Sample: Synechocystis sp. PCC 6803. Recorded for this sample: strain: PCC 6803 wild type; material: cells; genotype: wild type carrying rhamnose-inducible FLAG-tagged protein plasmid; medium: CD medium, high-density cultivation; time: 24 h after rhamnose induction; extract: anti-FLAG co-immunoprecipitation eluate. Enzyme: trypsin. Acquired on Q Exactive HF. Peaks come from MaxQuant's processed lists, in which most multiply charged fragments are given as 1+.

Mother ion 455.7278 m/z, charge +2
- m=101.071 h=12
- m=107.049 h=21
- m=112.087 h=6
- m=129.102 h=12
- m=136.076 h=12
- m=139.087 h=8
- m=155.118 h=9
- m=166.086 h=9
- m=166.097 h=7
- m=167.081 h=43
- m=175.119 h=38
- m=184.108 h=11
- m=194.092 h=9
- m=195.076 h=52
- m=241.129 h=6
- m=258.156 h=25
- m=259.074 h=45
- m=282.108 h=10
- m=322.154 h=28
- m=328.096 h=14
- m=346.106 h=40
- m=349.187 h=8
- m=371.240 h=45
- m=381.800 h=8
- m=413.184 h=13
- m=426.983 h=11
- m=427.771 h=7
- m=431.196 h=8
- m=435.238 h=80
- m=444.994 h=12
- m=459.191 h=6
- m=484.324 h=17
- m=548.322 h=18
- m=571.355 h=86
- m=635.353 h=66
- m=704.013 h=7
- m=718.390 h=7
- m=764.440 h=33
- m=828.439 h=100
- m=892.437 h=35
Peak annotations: 175.119 [y1 +R], 322.154 [y2 +M[Oxidation]], 435.238 [y3 +L], 548.322 [y4 +L], 635.353 [y5 +S], 258.156 [y2-CH4SO], 371.240 [y3-CH4SO], 484.324 [y4-CH4SO], 571.355 [y5-CH4SO], 718.390 [y6-CH4SO], 259.074 [b2-NH3], 346.106 [b3-NH3], 459.191 [b4-NH3], 101.071 [a1], 112.087 [imm. R-NH3]
Likeliest peptide: QM[Oxidation]SLLM[Oxidation]R
Assignment confidence: very strong, 99%
Runners-up: none in contention
Mods: oxidation on M2 and oxidation on M6 | Molecular formula: C36H67N11O12S2 | Calculated monoisotopic mass: 909.4412 Da | Error: -0.2 ppm | Explained intensity: 53% | Cleavages seen: 5 of 6 | Source protein: ATP synthase subunit alpha (atpA, P27179) | Position in protein: 273-279 | Species: Synechocystis sp. | Residues whose order the peaks leave open: Q1-M2